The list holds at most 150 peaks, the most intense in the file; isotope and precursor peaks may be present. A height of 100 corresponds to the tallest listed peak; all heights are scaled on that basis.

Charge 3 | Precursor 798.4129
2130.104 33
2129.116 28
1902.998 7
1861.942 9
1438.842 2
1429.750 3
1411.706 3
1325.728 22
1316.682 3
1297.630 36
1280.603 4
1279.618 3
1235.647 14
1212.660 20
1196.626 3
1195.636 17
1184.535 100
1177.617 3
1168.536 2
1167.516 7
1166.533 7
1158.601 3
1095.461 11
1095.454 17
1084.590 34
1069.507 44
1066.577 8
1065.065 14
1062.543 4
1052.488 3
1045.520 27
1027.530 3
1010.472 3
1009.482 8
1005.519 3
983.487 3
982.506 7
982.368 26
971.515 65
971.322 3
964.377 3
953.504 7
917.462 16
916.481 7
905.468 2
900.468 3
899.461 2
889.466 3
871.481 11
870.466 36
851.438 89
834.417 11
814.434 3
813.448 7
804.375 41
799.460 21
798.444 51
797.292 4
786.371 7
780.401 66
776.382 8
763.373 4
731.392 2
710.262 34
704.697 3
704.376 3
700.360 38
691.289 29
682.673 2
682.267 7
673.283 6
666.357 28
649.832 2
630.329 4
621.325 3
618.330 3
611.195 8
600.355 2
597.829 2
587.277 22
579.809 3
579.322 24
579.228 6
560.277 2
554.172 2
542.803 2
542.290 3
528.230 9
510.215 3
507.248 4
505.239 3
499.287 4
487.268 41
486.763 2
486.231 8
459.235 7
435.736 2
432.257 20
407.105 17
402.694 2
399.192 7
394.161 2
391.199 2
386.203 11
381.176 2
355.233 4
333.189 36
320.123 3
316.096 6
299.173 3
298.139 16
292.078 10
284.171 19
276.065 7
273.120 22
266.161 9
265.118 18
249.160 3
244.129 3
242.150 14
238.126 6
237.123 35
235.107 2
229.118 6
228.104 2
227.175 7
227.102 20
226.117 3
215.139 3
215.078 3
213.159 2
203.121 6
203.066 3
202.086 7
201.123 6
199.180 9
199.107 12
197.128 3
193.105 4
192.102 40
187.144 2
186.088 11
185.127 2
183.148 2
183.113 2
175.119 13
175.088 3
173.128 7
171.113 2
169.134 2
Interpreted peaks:
y2	284.17
y3	399.19
y4	486.23
y5	587.28
y6	700.36
y7	813.45
y8	870.47
y8++	435.74
y9	971.52
y10	1084.59
y10++	542.80
y11	1212.66
y12	1325.73
y13	1438.84
y16++	916.48
y17	1903.00
y19	2129.12
y19++	1065.07
b2	265.12
y2-H2O	266.16
y4-NH3++	235.11
y9-H2O	953.50
y10-H2O	1066.58
y11-NH3	1195.64
y11-H2O++	597.83
a2	237.12
internal PEA	298.14
internal LLQ	355.23
internal TEY	394.16
internal PEATE	528.23
internal PEATEY	691.29
a2 13C	238.13
y19 13C	2130.10
What it could be:
  YTPEATEYLLQLTGILTSDHK	almost certain
PTMs: none
Chemical formula: C108H169N25O36
Calculated mass: 2392.2162 Da
Mass error: +0.3 ppm
Protein's organism: Nematostella vectensis
Precursor neutral mass: 2392.217 Da
Stretches of unproven order: Y1-T2, P3-E4, T6-Y8, H20-K21

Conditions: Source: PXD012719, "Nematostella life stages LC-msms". The sample was obtained from Nematostella vectensis. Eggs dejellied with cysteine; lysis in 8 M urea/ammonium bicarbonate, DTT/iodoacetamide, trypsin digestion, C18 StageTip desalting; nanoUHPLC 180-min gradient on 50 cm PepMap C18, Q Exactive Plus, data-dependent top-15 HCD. Digestion of the proteins employed trypsin. The software merged each recognised isotope cluster into one peak at charge 1.